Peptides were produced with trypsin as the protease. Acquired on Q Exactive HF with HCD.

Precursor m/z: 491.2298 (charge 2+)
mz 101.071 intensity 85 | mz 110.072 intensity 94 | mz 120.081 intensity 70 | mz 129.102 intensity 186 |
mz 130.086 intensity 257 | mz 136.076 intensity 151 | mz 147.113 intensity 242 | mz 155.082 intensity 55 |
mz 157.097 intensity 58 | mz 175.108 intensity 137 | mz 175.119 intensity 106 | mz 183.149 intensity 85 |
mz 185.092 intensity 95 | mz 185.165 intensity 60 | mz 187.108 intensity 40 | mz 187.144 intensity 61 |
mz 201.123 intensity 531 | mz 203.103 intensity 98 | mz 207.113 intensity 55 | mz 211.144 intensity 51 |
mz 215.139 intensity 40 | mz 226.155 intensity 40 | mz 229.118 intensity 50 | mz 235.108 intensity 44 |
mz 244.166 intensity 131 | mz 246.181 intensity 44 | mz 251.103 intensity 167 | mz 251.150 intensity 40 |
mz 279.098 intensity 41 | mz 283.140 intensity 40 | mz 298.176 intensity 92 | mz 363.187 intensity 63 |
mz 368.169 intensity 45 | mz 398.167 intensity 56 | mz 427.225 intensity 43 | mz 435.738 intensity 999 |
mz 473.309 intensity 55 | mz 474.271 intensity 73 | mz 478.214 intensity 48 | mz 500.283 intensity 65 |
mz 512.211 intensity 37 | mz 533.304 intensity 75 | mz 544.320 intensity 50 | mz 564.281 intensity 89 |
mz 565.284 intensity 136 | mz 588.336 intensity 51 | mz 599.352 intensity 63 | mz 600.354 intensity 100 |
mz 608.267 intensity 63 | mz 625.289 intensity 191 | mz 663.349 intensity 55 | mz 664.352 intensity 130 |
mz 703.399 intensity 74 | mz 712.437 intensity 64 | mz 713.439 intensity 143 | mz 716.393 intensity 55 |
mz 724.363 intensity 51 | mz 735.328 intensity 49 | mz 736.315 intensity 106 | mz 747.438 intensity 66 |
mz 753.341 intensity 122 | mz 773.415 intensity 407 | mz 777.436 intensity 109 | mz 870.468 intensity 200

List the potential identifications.
DIQFDSEK
Certainty: 0.99

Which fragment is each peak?
101.071 immonium Q, 120.081 immonium F, 129.102 y1-H2O, 130.086 y1-NH3, 147.113 y1, 201.123 a2, 229.118 b2, 363.187 y3, 368.169 y6-H2O 2+, 478.214 y4, 625.289 y5, 735.328 y6-H2O, 736.315 y6-NH3, 753.341 y6

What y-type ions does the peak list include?
y1, y3, y4, y5 and y6.

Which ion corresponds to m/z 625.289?
The ion y5 accounts for m/z 625.289: the last 5 residues (FDSEK), charge 1+.

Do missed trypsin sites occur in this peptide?
Missed sites: 0.